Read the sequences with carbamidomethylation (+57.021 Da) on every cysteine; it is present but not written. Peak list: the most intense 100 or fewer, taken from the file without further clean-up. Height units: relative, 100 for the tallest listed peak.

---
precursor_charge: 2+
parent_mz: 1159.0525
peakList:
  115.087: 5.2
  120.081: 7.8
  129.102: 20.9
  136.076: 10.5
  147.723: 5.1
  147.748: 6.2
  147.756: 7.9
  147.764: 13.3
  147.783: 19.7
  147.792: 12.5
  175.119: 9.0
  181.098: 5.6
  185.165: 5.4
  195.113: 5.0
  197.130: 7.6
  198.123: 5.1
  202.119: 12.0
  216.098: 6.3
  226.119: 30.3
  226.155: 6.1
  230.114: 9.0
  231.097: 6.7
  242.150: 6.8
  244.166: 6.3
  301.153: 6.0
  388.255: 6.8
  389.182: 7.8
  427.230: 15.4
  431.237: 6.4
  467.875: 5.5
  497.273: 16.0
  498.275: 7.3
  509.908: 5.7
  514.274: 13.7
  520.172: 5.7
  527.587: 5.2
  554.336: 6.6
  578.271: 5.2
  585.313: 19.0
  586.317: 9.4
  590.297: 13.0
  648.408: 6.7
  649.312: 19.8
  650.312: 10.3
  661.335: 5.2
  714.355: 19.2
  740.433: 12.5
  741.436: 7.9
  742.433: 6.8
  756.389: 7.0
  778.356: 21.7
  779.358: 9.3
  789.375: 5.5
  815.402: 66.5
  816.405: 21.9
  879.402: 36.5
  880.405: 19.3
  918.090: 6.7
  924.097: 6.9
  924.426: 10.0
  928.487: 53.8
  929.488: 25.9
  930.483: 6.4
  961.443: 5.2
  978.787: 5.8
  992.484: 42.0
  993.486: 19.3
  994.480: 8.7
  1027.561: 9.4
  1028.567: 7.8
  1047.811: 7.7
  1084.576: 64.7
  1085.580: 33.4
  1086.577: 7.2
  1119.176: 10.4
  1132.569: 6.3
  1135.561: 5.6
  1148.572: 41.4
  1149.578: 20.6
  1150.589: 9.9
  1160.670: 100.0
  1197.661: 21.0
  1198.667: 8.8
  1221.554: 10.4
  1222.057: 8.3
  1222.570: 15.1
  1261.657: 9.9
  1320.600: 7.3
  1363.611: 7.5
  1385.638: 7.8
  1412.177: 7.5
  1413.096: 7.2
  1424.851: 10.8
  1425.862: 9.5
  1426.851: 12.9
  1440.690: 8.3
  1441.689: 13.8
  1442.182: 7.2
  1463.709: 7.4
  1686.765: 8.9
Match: no reliable match

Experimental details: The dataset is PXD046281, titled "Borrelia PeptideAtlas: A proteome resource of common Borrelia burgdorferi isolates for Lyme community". This sample is of Borreliella burgdorferi origin. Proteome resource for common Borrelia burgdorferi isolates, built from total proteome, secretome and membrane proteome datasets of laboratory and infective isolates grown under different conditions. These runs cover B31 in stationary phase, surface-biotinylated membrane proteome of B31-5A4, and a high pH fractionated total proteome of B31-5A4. Recorded for this sample: run type: fraction series; strain: B31-5A4; extract: total proteome, high pH reversed-phase fractionation; fraction: fraction 10.